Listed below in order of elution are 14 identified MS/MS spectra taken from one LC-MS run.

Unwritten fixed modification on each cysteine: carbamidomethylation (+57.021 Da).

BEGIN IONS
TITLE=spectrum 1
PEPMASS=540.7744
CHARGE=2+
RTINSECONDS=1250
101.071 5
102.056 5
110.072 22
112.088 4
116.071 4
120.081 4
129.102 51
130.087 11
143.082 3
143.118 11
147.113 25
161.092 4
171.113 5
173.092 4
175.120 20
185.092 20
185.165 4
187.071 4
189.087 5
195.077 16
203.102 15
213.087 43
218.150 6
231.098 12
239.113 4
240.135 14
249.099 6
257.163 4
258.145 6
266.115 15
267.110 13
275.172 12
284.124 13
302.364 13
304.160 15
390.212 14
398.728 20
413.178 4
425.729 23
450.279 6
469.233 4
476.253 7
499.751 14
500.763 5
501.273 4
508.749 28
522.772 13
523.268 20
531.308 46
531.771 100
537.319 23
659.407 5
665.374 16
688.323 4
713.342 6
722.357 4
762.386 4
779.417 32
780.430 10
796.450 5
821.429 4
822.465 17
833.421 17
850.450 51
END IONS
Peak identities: 101.071: immonium Q | 102.056: a1 | 112.088: immonium R-NH3 | 120.081: immonium F | 129.102: y1-H2O | 130.087: y1-NH3 | 147.113: y1 | 173.092: TA internal | 203.102: a2 | 213.087: b2-H2O | 231.098: b2 | 284.124: b3-H2O | 390.212: y6²⁺ | 425.729: y7²⁺ | 450.279: y3 | 476.253: y8²⁺ | 531.771: precursor-H2O²⁺ | 537.319: y4 | 665.374: y5 | 762.386: y6-NH3 | 779.417: y6 | 833.421: y7-NH3 | 850.450: y7
Sequence: (ac)-STANQSFRK (confidence 99%)
Precursor error: -1.6 ppm
Matched intensity: 52%

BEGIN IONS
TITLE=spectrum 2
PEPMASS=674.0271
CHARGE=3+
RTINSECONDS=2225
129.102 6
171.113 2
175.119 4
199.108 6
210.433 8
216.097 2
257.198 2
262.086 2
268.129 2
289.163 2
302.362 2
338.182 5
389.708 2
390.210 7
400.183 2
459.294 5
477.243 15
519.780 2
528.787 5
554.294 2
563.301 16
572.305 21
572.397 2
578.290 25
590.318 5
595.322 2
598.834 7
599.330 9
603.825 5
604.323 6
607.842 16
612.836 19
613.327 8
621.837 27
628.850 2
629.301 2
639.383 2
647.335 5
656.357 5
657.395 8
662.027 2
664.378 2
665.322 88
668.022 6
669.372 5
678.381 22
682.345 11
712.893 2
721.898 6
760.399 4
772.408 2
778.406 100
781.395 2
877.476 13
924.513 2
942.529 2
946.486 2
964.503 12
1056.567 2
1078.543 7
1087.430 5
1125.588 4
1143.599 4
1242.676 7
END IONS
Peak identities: 129.102: b2²⁺ | 171.113: b3-NH3²⁺ | 175.119: y1 | 199.108: TP internal | 216.097: TN internal | 257.198: b2 | 289.163: y2 | 389.708: y7²⁺ | 390.210: y3 | 400.183: PSTN internal | 459.294: b4 | 477.243: y4 | 519.780: b10-H2O²⁺ | 528.787: b10²⁺ | 563.301: b11-H2O²⁺ | 572.305: b11²⁺ | 578.290: y5 | 612.836: b12-H2O²⁺ | 613.327: b12-NH3²⁺ | 621.837: b12²⁺ | 639.383: b6-H2O | 657.395: b6 | 665.322: y6 | 668.022: precursor-H2O³⁺ | 669.372: b13-H2O²⁺ | 678.381: b13²⁺ | 682.345: y13²⁺ | 712.893: b14-H2O²⁺ | 721.898: b14²⁺ | 760.399: y7-H2O | 778.406: y7 | 781.395: y15²⁺ | 877.476: y8 | 924.513: b9-H2O | 942.529: b9 | 946.486: y18²⁺ | 964.503: y9 | 1056.567: b10 | 1078.543: y10 | 1125.588: b11-H2O | 1143.599: b11 | 1242.676: b12
Sequence: KKTTPTPSTNSVLSTSTNR (confidence 99%)
Precursor error: -0.1 ppm
Matched intensity: 84%

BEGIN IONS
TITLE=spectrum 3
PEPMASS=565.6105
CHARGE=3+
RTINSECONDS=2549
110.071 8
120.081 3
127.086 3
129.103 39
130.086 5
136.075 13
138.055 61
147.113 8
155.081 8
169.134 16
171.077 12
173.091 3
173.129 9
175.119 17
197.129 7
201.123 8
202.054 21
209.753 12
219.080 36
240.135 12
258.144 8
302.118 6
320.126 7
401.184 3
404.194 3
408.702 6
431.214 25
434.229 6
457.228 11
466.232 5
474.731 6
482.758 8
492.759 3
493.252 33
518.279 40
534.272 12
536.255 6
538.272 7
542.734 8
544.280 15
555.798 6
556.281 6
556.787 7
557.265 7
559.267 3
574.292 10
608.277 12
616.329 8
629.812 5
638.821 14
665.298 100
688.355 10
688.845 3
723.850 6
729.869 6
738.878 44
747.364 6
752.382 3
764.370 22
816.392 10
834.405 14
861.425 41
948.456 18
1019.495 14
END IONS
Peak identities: 120.081: immonium F | 155.081: b2-CH4SO | 169.134: PV-CO internal | 173.129: TV-CO internal | 175.119: y1 | 197.129: PV internal | 201.123: TV internal | 219.080: b2 | 240.135: EK-H2O internal | 258.144: EK internal | 302.118: b3-H2O | 320.126: b3 | 401.184: b4-H2O | 408.702: b8-H2O²⁺ | 431.214: y8²⁺ | 457.228: b9-H2O²⁺ | 466.232: b9²⁺ | 474.731: y9²⁺ | 493.252: y4 | 544.280: b11²⁺ | 574.292: y11²⁺ | 608.277: y5 | 629.812: y12-H2O²⁺ | 638.821: y12²⁺ | 665.298: y6 | 688.355: y13²⁺ | 729.869: y14-H2O²⁺ | 738.878: y14²⁺ | 747.364: b7 | 764.370: y7 | 816.392: b8-H2O | 834.405: b8 | 861.425: y8 | 948.456: y9 | 1019.495: y10
Sequence: AM(ox)TVEKASPVGDGNFR (confidence 99%)
Precursor error: +0.2 ppm
Matched intensity: 64%

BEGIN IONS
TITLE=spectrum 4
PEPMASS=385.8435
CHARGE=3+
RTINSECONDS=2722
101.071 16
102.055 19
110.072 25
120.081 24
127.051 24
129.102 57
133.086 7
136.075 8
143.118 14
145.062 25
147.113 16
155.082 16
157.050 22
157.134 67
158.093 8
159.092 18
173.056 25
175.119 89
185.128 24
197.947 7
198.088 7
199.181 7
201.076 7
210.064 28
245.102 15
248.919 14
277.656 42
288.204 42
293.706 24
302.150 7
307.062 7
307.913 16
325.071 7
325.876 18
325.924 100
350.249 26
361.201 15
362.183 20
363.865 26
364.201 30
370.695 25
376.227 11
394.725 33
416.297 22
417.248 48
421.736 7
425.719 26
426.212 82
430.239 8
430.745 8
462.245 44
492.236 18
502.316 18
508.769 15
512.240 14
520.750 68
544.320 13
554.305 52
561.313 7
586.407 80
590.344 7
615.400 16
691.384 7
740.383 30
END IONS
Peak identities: 101.071: immonium Q | 102.055: immonium E | 110.072: immonium H | 145.062: a2 | 158.093: y1-NH3 | 159.092: immonium W | 173.056: b2 | 175.119: y1 | 277.656: y4²⁺ | 288.204: y2 | 362.183: y5-NH3²⁺ | 370.695: y5²⁺ | 417.248: y3 | 425.719: y6-H2O²⁺ | 426.212: y6-NH3²⁺ | 492.236: y7²⁺ | 512.240: y8-NH3²⁺ | 520.750: y8²⁺ | 554.305: y4 | 740.383: y5
Sequence: N(deam)GDQWHEIR (confidence 99%)
Precursor error: -1.6 ppm
Matched intensity: 42%

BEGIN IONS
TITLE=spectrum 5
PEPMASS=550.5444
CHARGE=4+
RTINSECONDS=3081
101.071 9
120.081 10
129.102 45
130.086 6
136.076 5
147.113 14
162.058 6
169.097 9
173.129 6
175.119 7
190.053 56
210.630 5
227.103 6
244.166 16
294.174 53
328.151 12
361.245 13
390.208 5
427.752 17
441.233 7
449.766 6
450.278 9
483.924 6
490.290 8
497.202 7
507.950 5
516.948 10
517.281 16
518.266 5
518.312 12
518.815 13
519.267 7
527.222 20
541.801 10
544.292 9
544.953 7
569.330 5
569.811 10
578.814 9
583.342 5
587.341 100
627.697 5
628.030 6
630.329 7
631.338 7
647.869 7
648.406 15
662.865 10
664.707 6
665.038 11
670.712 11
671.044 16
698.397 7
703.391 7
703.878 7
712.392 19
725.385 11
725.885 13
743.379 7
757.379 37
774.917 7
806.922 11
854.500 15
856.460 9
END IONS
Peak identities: 129.102: y1-H2O | 130.086: y1-NH3 | 147.113: y1 | 162.058: a1 | 169.097: PA internal | 190.053: b1 | 227.103: PE internal | 294.174: y5²⁺ | 328.151: PET internal | 361.245: y3 | 427.752: y8²⁺ | 441.233: PETL internal | 490.290: y4 | 541.801: y10²⁺ | 569.330: y5-H2O | 587.341: y5 | 627.697: y17³⁺ | 628.030: y17³⁺ M+1 | 670.712: y18³⁺ | 671.044: y18³⁺ M+1 | 757.379: b13²⁺ | 806.922: b14²⁺ | 854.500: y8
Sequence: (ac)-M(ox)EGVEEKKKEVPAVPETLK (confidence 99%)
Precursor error: -0.9 ppm
Matched intensity: 56%

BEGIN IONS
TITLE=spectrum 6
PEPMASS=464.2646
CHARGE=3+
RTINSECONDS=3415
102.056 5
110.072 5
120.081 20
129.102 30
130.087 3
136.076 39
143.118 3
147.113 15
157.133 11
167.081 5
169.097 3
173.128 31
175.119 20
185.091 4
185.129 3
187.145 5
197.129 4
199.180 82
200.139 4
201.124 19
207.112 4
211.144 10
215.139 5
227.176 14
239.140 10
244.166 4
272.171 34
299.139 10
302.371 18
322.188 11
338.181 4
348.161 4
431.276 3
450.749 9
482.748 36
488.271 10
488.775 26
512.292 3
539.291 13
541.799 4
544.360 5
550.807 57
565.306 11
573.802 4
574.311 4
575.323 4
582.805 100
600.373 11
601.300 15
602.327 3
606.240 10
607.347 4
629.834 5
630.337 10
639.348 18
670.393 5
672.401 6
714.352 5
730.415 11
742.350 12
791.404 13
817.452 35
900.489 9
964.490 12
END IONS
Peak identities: 102.056: immonium E | 129.102: y1-H2O | 130.087: y1-NH3 | 147.113: y1 | 199.180: a2 | 227.176: b2 | 348.161: SLM(ox) internal | 431.276: y3 | 450.749: y8-CH4SO²⁺ | 482.748: y8²⁺ | 539.291: y9²⁺ | 544.360: y4 | 550.807: y10-CH4SO²⁺ | 573.802: y10-H2O²⁺ | 582.805: y10²⁺ | 607.347: y11-CH4SO²⁺ | 630.337: y11-H2O²⁺ | 639.348: y11²⁺ | 730.415: y6 | 817.452: y7 | 900.489: y8-CH4SO | 964.490: y8
Sequence: LISLM(ox)SGELQRK (confidence 90%)
Precursor error: +5.0 ppm
Matched intensity: 53%

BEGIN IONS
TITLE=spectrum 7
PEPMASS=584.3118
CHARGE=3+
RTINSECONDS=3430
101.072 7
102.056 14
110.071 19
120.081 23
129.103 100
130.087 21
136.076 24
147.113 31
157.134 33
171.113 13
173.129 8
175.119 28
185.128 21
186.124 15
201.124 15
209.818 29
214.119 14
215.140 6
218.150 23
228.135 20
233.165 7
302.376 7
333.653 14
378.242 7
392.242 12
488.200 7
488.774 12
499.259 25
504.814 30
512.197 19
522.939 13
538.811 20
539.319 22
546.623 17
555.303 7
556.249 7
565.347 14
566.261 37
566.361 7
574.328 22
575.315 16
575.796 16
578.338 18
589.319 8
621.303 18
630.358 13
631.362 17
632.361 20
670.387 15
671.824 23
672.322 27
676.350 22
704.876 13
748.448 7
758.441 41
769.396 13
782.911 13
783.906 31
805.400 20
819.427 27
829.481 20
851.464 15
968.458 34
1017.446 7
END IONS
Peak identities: 102.056: immonium E | 129.103: y1-H2O | 130.087: y1-NH3 | 136.076: immonium Y | 147.113: y1 | 157.134: a2 | 185.128: b2 | 201.124: y2-NH3 | 218.150: y2 | 392.242: b7²⁺ | 522.939: y13³⁺ | 589.319: y5 | 670.387: b6 | 676.350: y6 | 783.906: y13²⁺ | 805.400: y7 | 819.427: y14²⁺ | 968.458: y8
Sequence: LADKNKIYESIEEAK (confidence 99%)
Precursor error: -0.7 ppm
Matched intensity: 38%

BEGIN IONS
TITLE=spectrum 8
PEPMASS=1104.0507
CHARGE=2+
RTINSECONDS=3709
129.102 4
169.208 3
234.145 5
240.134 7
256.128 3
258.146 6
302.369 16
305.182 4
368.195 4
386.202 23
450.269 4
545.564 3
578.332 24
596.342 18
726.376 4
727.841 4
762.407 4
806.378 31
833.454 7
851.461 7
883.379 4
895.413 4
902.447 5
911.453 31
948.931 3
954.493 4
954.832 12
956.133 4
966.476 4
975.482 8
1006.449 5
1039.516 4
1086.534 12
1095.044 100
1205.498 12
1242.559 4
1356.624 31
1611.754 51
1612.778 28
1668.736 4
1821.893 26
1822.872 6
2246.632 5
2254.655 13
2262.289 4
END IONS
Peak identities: 129.102: y1-H2O | 234.145: y2 | 240.134: b2-H2O | 256.128: PSA internal | 258.146: b2 | 305.182: y3 | 368.195: b3-H2O | 386.202: b3 | 578.332: b5-H2O | 596.342: b5 | 762.407: b7-H2O | 806.378: y15²⁺ | 833.454: b8-H2O | 851.461: b8 | 895.413: b16²⁺ | 902.447: y8 | 911.453: y17²⁺ | 966.476: y18-H2O²⁺ | 975.482: y18²⁺ | 1039.516: y19²⁺ | 1095.044: precursor-H2O²⁺ | 1242.559: y11-NH3 | 1356.624: y12 | 1611.754: y15 | 1821.893: y17
Sequence: (ac)-SKQPLPSAPENNPEEELASK (confidence 90%)
Precursor error: +5.2 ppm
Matched intensity: 74%

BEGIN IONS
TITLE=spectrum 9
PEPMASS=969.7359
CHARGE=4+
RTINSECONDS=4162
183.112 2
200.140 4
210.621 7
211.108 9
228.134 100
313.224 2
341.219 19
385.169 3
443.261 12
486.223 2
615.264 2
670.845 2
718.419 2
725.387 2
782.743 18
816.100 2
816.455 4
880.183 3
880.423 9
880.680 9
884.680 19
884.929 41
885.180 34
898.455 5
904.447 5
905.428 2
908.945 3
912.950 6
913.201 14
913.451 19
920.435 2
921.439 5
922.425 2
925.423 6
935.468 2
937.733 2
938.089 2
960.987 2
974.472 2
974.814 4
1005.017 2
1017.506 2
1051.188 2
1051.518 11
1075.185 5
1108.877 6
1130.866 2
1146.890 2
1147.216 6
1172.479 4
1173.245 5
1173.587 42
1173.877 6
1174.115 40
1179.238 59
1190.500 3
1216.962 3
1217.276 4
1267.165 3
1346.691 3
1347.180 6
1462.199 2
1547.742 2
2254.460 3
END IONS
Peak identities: 200.140: a2 | 211.108: b2-NH3 | 228.134: b2 | 313.224: a3 | 341.219: b3 | 385.169: PDTA internal | 443.261: y4 | 486.223: PDTAT internal | 615.264: PDTATE internal | 718.419: y6 | 725.387: b7 | 782.743: y20³⁺ | 816.455: y14²⁺ | 884.680: y31⁴⁺ | 884.929: y31⁴⁺ M+1 | 885.180: y31⁴⁺ M+2 | 912.950: y32⁴⁺ | 913.201: y32⁴⁺ M+1 | 913.451: y32⁴⁺ M+2 | 974.472: y25³⁺ | 974.814: y25³⁺ M+1 | 1017.506: y26³⁺ | 1051.188: y27³⁺ | 1146.890: y30³⁺ | 1147.216: y30³⁺ M+1 | 1179.238: y31³⁺ | 1346.691: y23²⁺
Sequence: LNIPDTATETQCSVPIQCTDKTDKQEALFKPQAK (confidence 90%)
Precursor error: +1.6 ppm
Matched intensity: 64%

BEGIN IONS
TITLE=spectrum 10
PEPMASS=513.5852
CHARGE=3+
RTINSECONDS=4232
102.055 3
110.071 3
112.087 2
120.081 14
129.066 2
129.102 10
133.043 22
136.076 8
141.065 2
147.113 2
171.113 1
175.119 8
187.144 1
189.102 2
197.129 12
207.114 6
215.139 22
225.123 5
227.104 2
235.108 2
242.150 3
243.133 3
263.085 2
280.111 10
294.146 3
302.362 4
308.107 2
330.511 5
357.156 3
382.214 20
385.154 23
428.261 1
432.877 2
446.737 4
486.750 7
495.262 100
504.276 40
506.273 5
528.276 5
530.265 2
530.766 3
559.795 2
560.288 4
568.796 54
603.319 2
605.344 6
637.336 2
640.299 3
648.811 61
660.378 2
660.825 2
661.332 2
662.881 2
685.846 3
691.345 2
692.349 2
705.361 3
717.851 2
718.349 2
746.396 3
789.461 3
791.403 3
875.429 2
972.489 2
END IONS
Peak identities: 102.055: a1 | 112.087: immonium R-NH3 | 120.081: immonium F | 133.043: immonium C(cam) | 175.119: y1 | 207.114: SF-CO internal | 215.139: a2 | 225.123: b2-H2O | 227.104: PE internal | 235.108: SF internal | 243.133: b2 | 280.111: CF-CO internal | 308.107: CF internal | 382.214: y6²⁺ | 385.154: b3-H2O | 432.877: y10³⁺ | 446.737: y7²⁺ | 486.750: y8-NH3²⁺ | 495.262: y8²⁺ | 506.273: y4 | 559.795: y9-H2O²⁺ | 560.288: y9-NH3²⁺ | 568.796: y9²⁺ | 640.299: y10-NH3²⁺ | 648.811: y10²⁺ | 705.361: y11²⁺ | 746.396: y6-NH3 | 875.429: y7-NH3 | 972.489: y8-NH3
Sequence: ELCFPETRPSFR (confidence 99%)
Precursor error: -0.6 ppm
Matched intensity: 73%

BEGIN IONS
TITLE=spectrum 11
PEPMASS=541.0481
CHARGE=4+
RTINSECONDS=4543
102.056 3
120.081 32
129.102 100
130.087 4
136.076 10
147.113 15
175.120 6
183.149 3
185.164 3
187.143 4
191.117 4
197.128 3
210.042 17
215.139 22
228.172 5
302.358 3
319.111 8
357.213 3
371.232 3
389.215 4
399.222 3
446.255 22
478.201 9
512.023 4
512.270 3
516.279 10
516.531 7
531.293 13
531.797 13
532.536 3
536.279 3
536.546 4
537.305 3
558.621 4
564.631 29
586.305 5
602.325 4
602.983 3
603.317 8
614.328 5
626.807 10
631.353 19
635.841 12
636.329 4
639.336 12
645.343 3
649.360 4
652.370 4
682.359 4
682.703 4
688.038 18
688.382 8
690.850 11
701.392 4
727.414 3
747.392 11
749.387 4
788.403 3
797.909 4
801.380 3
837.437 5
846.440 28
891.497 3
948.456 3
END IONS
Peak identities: 102.056: immonium E | 120.081: immonium F | 129.102: y1-H2O | 130.087: y1-NH3 | 147.113: y1 | 187.143: TL-CO internal | 197.128: TL-H2O internal | 215.139: TL internal | 228.172: b2 | 357.213: b3 | 371.232: KEL internal | 389.215: y3 | 446.255: y7²⁺ | 516.279: y17⁴⁺ | 516.531: y17⁴⁺ M+1 | 536.546: precursor-H2O⁴⁺ | 564.631: y14³⁺ | 602.325: y15³⁺ | 614.328: y5-NH3 | 626.807: y10²⁺ | 631.353: y5 | 635.841: b11²⁺ | 645.343: y16³⁺ | 688.038: y17³⁺ | 690.850: y11²⁺ | 727.414: y6-NH3 | 747.392: y12²⁺ | 797.909: y13²⁺ | 837.437: y14-H2O²⁺ | 846.440: y14²⁺ | 891.497: y7
Sequence: VKELPTLKDMDFLNKNQK (confidence 99%)
Precursor error: +0.9 ppm
Matched intensity: 69%

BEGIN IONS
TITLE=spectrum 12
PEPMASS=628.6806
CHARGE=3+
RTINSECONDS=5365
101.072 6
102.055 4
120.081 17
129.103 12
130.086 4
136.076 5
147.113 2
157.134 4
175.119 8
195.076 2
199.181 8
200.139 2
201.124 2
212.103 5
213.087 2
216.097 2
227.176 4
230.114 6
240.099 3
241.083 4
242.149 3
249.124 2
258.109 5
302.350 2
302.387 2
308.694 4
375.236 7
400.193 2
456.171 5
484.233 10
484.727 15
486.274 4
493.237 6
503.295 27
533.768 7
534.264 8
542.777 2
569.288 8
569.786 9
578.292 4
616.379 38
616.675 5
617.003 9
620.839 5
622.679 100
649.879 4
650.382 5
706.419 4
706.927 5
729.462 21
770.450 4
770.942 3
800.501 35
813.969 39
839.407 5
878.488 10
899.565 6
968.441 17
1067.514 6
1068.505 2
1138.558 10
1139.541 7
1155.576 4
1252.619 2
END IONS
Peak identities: 101.072: a1 | 102.055: immonium E | 175.119: y1 | 199.181: IL-CO internal | 201.124: SL internal | 216.097: SQ internal | 227.176: IL internal | 230.114: a2 | 240.099: b2-H2O | 241.083: b2-NH3 | 242.149: QL internal | 258.109: b2 | 308.694: y5²⁺ | 375.236: y3 | 400.193: RNE internal | 456.171: b4-NH3 | 484.233: b8-H2O²⁺ | 484.727: b8-NH3²⁺ | 493.237: b8²⁺ | 503.295: y4 | 533.768: b9-H2O²⁺ | 534.264: b9-NH3²⁺ | 542.777: b9²⁺ | 569.288: b10-H2O²⁺ | 569.786: b10-H2O²⁺ M+1 | 578.292: b10²⁺ | 616.379: y5 | 622.679: precursor-H2O³⁺ | 649.879: y11²⁺ | 650.382: y11²⁺ M+1 | 706.419: y12²⁺ | 729.462: y6 | 770.450: y13²⁺ | 800.501: y7 | 813.969: y14²⁺ | 839.407: b7-NH3 | 878.488: y15²⁺ | 899.565: y8 | 968.441: b8-NH3 | 1067.514: b9-NH3 | 1138.558: b10-NH3 | 1155.576: b10
Sequence: QESQLRNEVAILQSLR (confidence 99%)
Precursor error: -1.3 ppm
Matched intensity: 82%

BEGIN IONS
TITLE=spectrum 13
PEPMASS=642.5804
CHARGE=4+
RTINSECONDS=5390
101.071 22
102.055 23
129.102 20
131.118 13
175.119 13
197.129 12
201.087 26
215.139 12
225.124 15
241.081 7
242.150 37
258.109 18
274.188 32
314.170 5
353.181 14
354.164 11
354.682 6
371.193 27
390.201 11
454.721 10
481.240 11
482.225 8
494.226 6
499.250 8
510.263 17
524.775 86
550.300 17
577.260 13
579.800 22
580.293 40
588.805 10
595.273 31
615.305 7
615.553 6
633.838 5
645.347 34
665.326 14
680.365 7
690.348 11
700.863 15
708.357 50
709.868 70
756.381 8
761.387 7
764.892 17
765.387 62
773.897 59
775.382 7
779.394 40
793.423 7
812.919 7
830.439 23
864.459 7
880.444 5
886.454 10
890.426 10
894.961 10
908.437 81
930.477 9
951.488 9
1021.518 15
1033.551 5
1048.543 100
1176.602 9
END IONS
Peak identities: 101.071: immonium Q | 102.055: immonium E | 175.119: y1 | 197.129: TI-H2O internal | 201.087: AE internal | 215.139: TI internal | 242.150: LQ internal | 258.109: QE internal | 274.188: y2 | 314.170: IAE internal | 353.181: ELQ-H2O internal | 354.682: b6²⁺ | 371.193: ELQ internal | 390.201: b7²⁺ | 454.721: b8²⁺ | 494.226: b4 | 499.250: QELQ internal | 524.775: y9²⁺ | 550.300: y4 | 577.260: b5-H2O | 579.800: y10-H2O²⁺ | 580.293: y10-NH3²⁺ | 588.805: y10²⁺ | 595.273: b5 | 645.347: y11²⁺ | 665.326: y5 | 680.365: a6 | 690.348: b6-H2O | 700.863: y12-H2O²⁺ | 708.357: b6 | 709.868: y12²⁺ | 761.387: b7-H2O | 764.892: y13-H2O²⁺ | 773.897: y13²⁺ | 779.394: b7 | 793.423: y6 | 830.439: y14²⁺ | 864.459: y7 | 880.444: a8 | 886.454: y15-NH3²⁺ | 890.426: b8-H2O | 894.961: y15²⁺ | 908.437: b8 | 930.477: y16²⁺ | 951.488: y8 | 1021.518: b9 | 1048.543: y9 | 1176.602: y10
Sequence: KYSDTIAELQELQPSAKDFEVR (confidence 99%)
Precursor error: +0.4 ppm
Matched intensity: 84%

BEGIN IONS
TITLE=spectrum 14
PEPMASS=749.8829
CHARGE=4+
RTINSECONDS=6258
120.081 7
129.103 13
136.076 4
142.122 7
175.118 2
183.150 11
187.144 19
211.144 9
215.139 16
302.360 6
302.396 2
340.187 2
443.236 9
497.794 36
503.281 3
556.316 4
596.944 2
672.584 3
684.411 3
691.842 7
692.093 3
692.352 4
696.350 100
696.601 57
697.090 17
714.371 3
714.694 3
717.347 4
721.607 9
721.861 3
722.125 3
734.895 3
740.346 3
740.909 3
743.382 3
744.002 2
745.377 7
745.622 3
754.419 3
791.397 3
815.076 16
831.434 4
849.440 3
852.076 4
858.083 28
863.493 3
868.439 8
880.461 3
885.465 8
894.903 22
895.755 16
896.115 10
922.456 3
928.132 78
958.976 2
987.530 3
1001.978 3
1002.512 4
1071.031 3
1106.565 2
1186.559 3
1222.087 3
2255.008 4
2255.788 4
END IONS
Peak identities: 120.081: immonium F | 175.118: y1 | 183.150: PL-CO internal | 187.144: a2 | 211.144: PL internal | 215.139: b2 | 340.187: PLE internal | 443.236: y4 | 497.794: y9²⁺ | 503.281: y13³⁺ | 556.316: y5 | 684.411: y6 | 696.350: y24⁴⁺ | 696.601: y24⁴⁺ M+1 | 714.371: y18³⁺ | 721.607: y25⁴⁺ | 721.861: y25⁴⁺ M+1 | 745.377: precursor-H2O⁴⁺ | 745.622: precursor-NH3⁴⁺ | 754.419: y13²⁺ | 791.397: y20³⁺ | 815.076: y21³⁺ | 858.083: y22³⁺ | 885.465: y15²⁺ | 922.456: b24³⁺ | 928.132: y24³⁺ | 1001.978: b17²⁺ | 1002.512: y17²⁺ | 1071.031: y18²⁺ | 1106.565: y19²⁺ | 1186.559: y20²⁺ | 1222.087: y21²⁺
Sequence: LTPLEACAHSFFDELRDPNVKLPNGR (confidence 99%)
Precursor error: +1.7 ppm
Matched intensity: 72%

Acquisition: The sample was taken from Homo sapiens. Sample details: material: cultured breast cancer cells. Proteolysis was carried out with trypsin. Fragmentation mode: HCD.